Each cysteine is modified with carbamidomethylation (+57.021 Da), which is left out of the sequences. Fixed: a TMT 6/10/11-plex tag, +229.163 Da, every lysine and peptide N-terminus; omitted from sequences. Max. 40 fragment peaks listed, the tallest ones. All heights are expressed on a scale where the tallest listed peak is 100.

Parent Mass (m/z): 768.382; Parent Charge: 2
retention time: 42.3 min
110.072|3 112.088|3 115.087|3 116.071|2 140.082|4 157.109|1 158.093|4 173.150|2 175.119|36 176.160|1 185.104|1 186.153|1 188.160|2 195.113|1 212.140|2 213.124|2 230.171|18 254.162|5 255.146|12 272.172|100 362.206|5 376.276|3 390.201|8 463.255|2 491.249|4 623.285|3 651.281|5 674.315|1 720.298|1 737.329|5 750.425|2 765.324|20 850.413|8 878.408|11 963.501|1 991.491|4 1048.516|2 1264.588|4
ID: CTCNLLGTDPR 99%
Mods: only the fixed ones
Calculated monoisotopic mass: 1534.7435 Da
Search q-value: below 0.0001
Protein: Laminin subunit beta-2 (Lamb2, Q61292)
Location: 1039-1049
Organism: Mus musculus
Peak annotations: 112.088 -> Imm-R-17, 157.109 -> y1-18, 158.093 -> y1-17, 175.119 -> y1, 230.171 -> whole tag, 254.162 -> y2-18, 255.146 -> y2-17, 272.172 -> y2, 362.206 -> a1, 390.201 -> b1, 463.255 -> a2, 491.249 -> b2, 623.285 -> a3, 651.281 -> b3, 737.329 -> a4, 765.324 -> b4, 850.413 -> a5, 878.408 -> b5, 963.501 -> a6, 991.491 -> b6, 1048.516 -> b7, 1264.588 -> b9

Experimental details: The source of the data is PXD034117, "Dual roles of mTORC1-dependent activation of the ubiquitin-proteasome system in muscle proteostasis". Species of origin: Mus musculus. Sample conditions: material: skeletal muscle. The protein sample was treated with trypsin for digestion. Run on Q Exactive HF.